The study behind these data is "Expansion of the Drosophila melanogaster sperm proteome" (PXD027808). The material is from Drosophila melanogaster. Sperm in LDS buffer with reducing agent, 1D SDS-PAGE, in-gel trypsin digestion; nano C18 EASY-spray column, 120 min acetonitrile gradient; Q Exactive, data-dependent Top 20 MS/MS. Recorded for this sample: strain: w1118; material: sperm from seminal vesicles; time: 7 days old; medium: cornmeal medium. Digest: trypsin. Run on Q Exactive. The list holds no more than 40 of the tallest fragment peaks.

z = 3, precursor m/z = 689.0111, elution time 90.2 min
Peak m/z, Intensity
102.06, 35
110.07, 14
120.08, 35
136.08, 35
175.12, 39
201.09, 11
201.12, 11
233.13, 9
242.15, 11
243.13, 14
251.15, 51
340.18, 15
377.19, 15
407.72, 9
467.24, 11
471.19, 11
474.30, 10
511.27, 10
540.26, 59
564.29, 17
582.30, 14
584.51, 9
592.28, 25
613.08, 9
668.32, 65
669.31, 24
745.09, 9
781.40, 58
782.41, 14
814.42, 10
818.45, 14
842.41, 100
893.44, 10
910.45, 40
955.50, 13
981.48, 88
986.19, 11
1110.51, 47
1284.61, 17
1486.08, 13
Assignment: LHPSFPYIEAEIQYAMR, high, 99%
Mods: none
Calculated monoisotopic mass: 2064.0139 Da
Explained intensity: 81%
Backbone bonds with an ion: 12 of 16
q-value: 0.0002
From protein: Glycerol-3-phosphate dehydrogenase (Gpo3, Q8MR87)
Residues: 520-536
Observed mass: 2064.011 Da
What each peak is: 102.06 is E immonium, 110.07 is H immonium, 120.08 is F immonium, 136.08 is Y immonium, 175.12 is y1, 201.09 is int EA, 242.15 is int IQ, 243.13 is int IE, 251.15 is b2, 340.18 is b6++, 377.19 is y3, 540.26 is y4, 564.29 is b5-H2O, 582.30 is b5, 592.28 is int PSFPY, 668.32 is y5, 781.40 is y6, 842.41 is b7, 910.45 is y7, 955.50 is b8, 981.48 is y8, 1110.51 is y9, 1284.61 is b11